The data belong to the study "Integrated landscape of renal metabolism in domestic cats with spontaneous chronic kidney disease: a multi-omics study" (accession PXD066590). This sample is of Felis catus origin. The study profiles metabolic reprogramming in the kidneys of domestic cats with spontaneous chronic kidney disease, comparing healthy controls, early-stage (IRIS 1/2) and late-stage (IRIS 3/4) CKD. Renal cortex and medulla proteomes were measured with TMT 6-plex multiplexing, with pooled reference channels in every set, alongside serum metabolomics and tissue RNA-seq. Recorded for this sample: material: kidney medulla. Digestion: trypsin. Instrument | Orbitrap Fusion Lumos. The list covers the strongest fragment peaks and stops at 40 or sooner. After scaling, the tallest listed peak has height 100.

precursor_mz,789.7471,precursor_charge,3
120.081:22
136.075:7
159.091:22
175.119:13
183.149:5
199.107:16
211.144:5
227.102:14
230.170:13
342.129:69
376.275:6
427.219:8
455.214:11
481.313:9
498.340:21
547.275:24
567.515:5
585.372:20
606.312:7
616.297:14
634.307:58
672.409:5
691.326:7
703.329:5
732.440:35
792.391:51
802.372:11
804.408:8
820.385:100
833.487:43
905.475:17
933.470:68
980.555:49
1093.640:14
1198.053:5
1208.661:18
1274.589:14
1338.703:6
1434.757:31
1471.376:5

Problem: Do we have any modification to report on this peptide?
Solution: Yes, modified as follows: a TMT 6/10/11-plex tag on the N-terminus.

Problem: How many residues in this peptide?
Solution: Residues: 18.

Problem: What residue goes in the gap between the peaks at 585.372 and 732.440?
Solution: Gap: 147.068 | Match: phenylalanine (F) | Residue mass: 147.068

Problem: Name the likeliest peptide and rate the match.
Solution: [+229.1629]-MGESWIPEDLFTFSPILR 99%

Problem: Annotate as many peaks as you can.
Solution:
- imm. F, 120.081
- imm. W, 159.091
- y1, 175.119
- internal IP-CO, 183.149
- internal PE-CO, 199.107
- internal IP, 211.144
- internal PE, 227.102
- tag ion, 230.170
- internal PED, 342.129
- internal IPED, 455.214
- y4-NH3, 481.313
- y4, 498.340
- b3, 547.275
- y5, 585.372
- a4, 606.312
- b4-H2O, 616.297
- b4, 634.307
- internal PEDLFT, 703.329
- y6, 732.440
- a5, 792.391
- b5-H2O, 802.372
- b5, 820.385
- y7, 833.487
- a6, 905.475
- b6, 933.470
- y8, 980.555
- y9, 1093.640
- y10, 1208.661
- b9, 1274.589
- y12, 1434.757

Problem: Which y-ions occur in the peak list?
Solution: y1, y4, y5, y6, y7, y8, y9, y10 and y12.

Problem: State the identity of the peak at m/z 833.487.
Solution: That's y7 at m/z 833.487, in other words the last 7 residues (TFSPILR), charge 1+.

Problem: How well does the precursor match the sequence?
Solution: Referenced to the computed m/z of 789.7467, the error is +0.5 ppm.

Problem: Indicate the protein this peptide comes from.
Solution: Cytochrome c oxidase assembly homolog COX15 (COX15, A0ABI7YH45), residues 299 to 316.